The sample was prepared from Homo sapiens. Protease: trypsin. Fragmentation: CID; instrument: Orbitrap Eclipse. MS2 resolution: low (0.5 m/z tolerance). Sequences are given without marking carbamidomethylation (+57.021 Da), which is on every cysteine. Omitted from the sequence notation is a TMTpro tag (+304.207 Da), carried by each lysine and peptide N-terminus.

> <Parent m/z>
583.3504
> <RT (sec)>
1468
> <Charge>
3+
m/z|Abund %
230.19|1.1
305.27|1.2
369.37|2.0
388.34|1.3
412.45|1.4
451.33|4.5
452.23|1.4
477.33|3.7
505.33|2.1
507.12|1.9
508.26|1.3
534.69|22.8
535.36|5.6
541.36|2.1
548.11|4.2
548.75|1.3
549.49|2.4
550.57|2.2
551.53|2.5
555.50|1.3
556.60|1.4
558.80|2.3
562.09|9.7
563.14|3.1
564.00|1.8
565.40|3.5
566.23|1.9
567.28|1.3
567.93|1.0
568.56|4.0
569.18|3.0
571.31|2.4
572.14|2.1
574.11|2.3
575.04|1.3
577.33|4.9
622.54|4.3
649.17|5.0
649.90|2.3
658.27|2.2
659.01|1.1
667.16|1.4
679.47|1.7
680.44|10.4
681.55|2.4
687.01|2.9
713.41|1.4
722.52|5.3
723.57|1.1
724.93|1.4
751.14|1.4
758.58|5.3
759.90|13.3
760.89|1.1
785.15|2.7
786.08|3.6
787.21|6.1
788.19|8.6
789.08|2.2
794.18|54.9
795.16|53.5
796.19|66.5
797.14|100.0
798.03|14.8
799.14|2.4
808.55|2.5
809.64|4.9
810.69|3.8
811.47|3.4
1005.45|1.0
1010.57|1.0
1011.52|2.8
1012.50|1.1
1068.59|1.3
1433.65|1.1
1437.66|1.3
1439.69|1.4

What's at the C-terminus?
Lysine (K).

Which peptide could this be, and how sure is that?
KSEDTQK - 95%

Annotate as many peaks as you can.
451.33 y1, 680.44 y3, 1011.52 y6, 369.37 b1++, 477.33 b3++, 534.69 b4++, 452.23 y1 13C, 681.55 y3 13C, 1012.50 y6 13C

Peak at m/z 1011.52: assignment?
You are looking at y6 at m/z 1011.52, which corresponds to the last 6 residues (SEDTQK), charge 1+.

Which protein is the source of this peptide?
Biorientation of chromosomes in cell division protein 1-like 1 (BOD1L1, Q8NFC6), residues 351 to 357.

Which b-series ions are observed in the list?
b1, b3 and b4.

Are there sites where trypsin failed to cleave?
1 skipped, after K1.